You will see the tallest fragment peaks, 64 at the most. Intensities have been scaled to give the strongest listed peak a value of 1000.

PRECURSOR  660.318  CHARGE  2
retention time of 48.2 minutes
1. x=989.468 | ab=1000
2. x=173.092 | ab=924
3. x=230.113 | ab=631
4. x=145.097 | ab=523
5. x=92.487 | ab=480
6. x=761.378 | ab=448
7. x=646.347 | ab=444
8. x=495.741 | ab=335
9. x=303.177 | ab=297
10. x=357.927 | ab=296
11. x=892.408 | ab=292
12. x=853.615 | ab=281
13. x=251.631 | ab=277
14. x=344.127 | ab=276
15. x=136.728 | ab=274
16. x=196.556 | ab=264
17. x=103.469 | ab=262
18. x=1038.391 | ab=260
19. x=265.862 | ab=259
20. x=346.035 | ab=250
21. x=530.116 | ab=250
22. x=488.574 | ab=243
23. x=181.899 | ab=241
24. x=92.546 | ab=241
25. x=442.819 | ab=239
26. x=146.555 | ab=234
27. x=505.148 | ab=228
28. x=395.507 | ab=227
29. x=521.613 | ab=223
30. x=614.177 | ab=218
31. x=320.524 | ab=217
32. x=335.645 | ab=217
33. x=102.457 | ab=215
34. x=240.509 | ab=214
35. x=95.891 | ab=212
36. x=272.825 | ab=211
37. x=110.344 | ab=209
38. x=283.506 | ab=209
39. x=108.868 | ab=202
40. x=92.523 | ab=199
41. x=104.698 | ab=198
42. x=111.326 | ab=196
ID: TAGTPMDLTEQR (confidence 0.99)
Monoisotopic mass: 1318.6187 Da | Intensity explained: 37% | Taxon: Sparus aurata | Precursor neutral mass: 1318.621 Da | Order not shown by the fragments: T1-A2, L8-E10, Q11-R12
Ions assigned:
- a2, 145.097
- b2, 173.092
- b3, 230.113
- y2, 303.177
- internal PMD, 344.127
- y5, 646.347
- y6, 761.378
- y7, 892.408
- y8, 989.468

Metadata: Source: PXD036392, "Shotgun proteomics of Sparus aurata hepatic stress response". This one is from Sparus aurata. The sample: material: liver; trial: net handling; time: 45 days. Digestion of the proteins employed trypsin. These spectra were measured on Q Exactive.